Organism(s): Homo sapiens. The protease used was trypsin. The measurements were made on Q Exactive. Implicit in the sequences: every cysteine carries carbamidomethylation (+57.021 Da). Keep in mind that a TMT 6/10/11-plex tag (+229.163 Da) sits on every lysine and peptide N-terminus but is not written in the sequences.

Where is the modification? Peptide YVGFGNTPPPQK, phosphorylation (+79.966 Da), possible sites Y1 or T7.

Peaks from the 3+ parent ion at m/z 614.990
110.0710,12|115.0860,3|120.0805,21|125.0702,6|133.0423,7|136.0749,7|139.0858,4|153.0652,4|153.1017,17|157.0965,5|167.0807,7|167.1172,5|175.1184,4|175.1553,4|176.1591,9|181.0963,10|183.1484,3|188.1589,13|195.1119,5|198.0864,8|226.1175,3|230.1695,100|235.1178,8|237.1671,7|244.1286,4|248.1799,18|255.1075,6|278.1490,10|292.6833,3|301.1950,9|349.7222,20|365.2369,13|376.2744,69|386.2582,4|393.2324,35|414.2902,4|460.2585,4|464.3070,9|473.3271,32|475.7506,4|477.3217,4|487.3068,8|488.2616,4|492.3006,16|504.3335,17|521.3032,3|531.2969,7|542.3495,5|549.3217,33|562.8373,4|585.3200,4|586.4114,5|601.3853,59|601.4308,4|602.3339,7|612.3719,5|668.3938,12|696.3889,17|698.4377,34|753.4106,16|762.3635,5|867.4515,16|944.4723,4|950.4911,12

Position of the modification: T7. Written out: YVGFGNT[Phospho]PPPQK. With the modification on T7 there is a fit to b1 at 393.2324, b3 at 549.3217 and b4 at 696.3889; with it on Y1 there is not.

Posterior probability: 0.99
Ions assigned: 120.0805 [immonium F], 136.0749 [immonium Y], 157.0965 [internal VG], 167.1172 [internal PP-28], 195.1119 [internal PP], 226.1175 [internal PQ], 230.1695 [intact tag], 292.6833 [y3-17^2+], 301.1950 [y3^2+], 349.7222 [y4^2+], 365.2369 [a1], 376.2744 [y1], 393.2324 [b1], 464.3070 [a2], 487.3068 [y2-17], 492.3006 [b2], 504.3335 [y2], 549.3217 [b3], 601.3853 [y3], 668.3938 [a4], 696.3889 [b4], 698.4377 [y4], 753.4106 [b5], 867.4515 [b6], 950.4911 [b7-98]